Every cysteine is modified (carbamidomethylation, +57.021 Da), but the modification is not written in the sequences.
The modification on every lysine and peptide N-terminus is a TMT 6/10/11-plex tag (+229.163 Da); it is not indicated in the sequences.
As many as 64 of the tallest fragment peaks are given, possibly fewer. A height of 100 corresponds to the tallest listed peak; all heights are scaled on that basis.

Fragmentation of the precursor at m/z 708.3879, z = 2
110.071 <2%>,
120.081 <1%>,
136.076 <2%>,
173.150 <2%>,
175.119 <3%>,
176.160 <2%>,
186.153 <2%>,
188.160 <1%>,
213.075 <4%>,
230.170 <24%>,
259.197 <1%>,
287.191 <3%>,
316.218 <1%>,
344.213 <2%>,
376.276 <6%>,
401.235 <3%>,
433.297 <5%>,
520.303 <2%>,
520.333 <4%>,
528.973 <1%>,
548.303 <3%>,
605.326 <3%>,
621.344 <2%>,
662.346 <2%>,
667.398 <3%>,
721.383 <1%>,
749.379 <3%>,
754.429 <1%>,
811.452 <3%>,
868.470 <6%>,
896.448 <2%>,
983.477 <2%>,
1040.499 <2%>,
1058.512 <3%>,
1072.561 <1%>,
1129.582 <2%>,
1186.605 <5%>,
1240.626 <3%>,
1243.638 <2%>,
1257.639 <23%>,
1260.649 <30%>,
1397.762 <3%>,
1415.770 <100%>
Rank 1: GGGFGGSFSGK - high, 99%
Mods: only the fixed ones | Formula: C58[13C]8H100N14[15N]2O18 | Calculated mass: 1414.7611 Da | Share of listed intensity explained: 67% | Bond coverage: 10 of 10 | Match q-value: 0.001 | Source protein: Keratin, type II cytoskeletal 4 (KRT4, P19013) | Position in protein: 86-96 | Species: Homo sapiens | Neutral mass: 1414.761 Da
Interpreted peaks: 376.276 y(1) | 433.297 y(2) | 520.333 y(3) | 667.398 y(4) | 754.429 y(5) | 811.452 y(6) | 868.470 y(7) | 1072.561 y(9) | 1129.582 y(10) | 287.191 b(1) | 344.213 b(2) | 401.235 b(3) | 548.303 b(4) | 605.326 b(5) | 662.346 b(6) | 749.379 b(7) | 896.448 b(8) | 983.477 b(9) | 1040.499 b(10) | 259.197 a(1) | 316.218 a(2) | 721.383 a(7) | 1415.770 precursor | 120.081 immonium F | 230.170 cleaved tag

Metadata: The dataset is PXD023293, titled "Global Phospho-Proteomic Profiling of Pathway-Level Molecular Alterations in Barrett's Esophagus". Biological source: Homo sapiens. Enzyme: trypsin. Spectra were acquired on Q Exactive HF-X. Multiply charged fragments may be listed at their singly charged m/z, since the data were charge-deconvoluted.